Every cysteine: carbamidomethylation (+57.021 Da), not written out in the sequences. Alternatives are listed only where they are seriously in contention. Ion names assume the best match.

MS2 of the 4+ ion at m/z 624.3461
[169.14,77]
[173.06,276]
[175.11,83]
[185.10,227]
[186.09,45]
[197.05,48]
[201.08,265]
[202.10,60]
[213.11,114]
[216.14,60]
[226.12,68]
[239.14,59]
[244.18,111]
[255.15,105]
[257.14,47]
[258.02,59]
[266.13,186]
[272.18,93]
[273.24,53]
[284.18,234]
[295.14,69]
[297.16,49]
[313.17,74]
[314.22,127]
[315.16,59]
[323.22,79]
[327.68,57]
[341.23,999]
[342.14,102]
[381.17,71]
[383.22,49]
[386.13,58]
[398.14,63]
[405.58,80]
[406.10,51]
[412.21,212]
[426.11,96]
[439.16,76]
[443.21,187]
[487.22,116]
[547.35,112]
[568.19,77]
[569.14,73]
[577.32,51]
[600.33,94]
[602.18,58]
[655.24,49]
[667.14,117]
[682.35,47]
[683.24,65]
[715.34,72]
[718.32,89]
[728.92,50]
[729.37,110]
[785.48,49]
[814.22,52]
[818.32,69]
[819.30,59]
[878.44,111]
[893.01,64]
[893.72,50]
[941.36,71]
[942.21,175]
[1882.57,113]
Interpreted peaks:
443.21: y4
729.37: y7 +GQT
728.92: y13++
785.48: y14++ +L
893.01: y16++ +SQ
941.36: y17++ +P
201.08: b2 +VT
257.14: y2-H2O
426.11: y4-NH3
284.18: b3-H2O
383.22: b4-H2O
173.06: a2
682.35: a7
Putative IDs: {"VTTVLVPSQLQDKNNKGQTPAQK": 0.90}
Elemental formula: C107H184N32O36
Monoisotopic mass: 2493.3551 Da
Precursor error: +0.1 ppm
Protein match: Lipopolysaccharide export system protein LptA (lptA, P0ADV3)
Species: Escherichia coli
Residues whose order the peaks leave open: V1-T2, T3-V6, S8-Q9, Q11-K16, G17-T19, P20-K23

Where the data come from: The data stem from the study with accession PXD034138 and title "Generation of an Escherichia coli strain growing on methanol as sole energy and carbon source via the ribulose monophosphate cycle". The biological material was derived from Escherichia coli. Conditions of this sample: material: cells. Digest: trypsin. The peptides were measured on Orbitrap Fusion Lumos. Fragments were measured at unit resolution, so match them within 0.5 m/z.